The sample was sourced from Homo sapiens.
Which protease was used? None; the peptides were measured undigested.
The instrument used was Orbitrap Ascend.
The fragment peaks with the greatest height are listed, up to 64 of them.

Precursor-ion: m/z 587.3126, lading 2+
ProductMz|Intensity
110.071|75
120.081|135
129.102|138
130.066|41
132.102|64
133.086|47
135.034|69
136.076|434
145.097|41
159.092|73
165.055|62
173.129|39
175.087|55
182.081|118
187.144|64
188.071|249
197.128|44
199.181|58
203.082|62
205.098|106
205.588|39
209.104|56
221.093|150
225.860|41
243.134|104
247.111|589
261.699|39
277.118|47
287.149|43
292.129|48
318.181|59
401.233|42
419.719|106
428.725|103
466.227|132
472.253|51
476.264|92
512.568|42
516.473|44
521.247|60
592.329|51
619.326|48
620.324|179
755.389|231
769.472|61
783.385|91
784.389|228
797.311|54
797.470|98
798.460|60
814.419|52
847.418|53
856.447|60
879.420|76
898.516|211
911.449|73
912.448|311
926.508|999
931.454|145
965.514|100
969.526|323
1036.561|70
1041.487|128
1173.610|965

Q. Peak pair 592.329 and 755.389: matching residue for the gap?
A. The gap is 163.060, which matches tyrosine (Y), residue mass 163.063.

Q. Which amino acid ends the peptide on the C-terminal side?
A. W, tryptophan.

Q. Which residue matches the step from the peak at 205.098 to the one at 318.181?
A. It works out to 113.083, which fits leucine or isoleucine (L/I) (residue mass 113.084).

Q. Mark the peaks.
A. [(205.098, "y1"), (318.181, "y2"), (965.514, "y7"), (1036.561, "y8"), (209.104, "b2"), (592.329, "b5"), (755.389, "b6"), (856.447, "b7"), (428.725, "b7++"), (969.526, "b8"), (419.719, "b7-H2O++"), (476.264, "b8-H2O++"), (1173.610, "precursor"), (110.071, "immonium H"), (136.076, "immonium Y"), (159.092, "immonium W")]

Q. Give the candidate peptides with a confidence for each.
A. {"HAIRNYTLW": 0.99}

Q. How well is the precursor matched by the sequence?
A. The m/z should be 587.3118 in theory, so the error is +1.3 ppm.

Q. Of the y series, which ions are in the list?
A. y1, y2, y7 and y8.